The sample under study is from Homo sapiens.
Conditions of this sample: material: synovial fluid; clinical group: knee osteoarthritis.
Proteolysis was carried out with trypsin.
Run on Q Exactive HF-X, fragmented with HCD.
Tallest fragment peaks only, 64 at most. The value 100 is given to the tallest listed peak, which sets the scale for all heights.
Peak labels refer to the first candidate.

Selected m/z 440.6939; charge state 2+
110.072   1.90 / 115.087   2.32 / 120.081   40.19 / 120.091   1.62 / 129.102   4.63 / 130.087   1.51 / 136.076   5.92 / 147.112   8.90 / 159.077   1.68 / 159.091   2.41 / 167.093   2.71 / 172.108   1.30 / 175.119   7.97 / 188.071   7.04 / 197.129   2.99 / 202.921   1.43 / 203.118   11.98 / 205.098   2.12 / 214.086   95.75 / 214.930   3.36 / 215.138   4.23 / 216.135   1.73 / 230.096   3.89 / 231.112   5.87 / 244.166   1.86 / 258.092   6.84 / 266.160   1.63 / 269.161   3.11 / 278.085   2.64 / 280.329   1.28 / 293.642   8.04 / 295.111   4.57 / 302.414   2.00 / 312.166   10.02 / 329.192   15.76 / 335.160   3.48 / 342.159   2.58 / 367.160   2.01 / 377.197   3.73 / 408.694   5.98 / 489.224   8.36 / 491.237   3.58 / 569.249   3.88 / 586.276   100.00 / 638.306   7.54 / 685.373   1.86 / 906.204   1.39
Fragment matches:
y(5)	586.28
imm F	120.08
y(4)	489.22
y(5)++	293.64
y(1)	175.12
int(C(cam)P)	258.09
p-CH4SO++	408.69
b(2)-CH4SO	231.11
b(2)	295.11
int(C(cam)P-CO)	230.10
y(5)-NH3	569.25
Best candidate: M(ox)FPGC(cam)PR [fair] or M(ox)FPC(cam)GPR [speculative]
Two adjacent residues could be the other way round.